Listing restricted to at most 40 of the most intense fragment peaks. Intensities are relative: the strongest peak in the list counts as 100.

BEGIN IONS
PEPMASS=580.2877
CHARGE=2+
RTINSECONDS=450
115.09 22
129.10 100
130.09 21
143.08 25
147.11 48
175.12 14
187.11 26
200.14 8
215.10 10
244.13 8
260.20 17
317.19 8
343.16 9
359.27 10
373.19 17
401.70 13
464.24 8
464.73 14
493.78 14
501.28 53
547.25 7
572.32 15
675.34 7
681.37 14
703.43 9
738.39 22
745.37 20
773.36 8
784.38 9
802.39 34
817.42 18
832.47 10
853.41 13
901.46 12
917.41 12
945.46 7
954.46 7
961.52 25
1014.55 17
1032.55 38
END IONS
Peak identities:
mz,ion
175.12,y1
187.11,a2
215.10,b2
317.19,y3
343.16,b3
464.24,y9-H2O^2
464.73,y9-NH3^2
547.25,y5
675.34,y6
817.42,y8
Rank 1: DVQAAKDDAAR
ID confidence: 99%
Modifications: none; Mass error: -1.8 ppm; Bond coverage: 6 of 10; Measured neutral mass: 1158.561 Da; Residues whose order the peaks leave open: D1-V2
Apparently also in the isolation window: KAEETKDVLK (2+), giving y1 147.11, b2 200.14, y2 260.20, y3 359.27, y6 703.43, b7 802.39, y7 832.47, b8 901.46, y8 961.52, b9 1014.55, y9 1032.55

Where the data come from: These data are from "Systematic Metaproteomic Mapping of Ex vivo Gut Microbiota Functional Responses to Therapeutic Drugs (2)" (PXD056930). Experimental condition: organism: human gut metagenome; material: feces (ex vivo cultured gut microbiota). Proteins were digested with trypsin. Data were collected with HCD fragmentation on Orbitrap Exploris 480.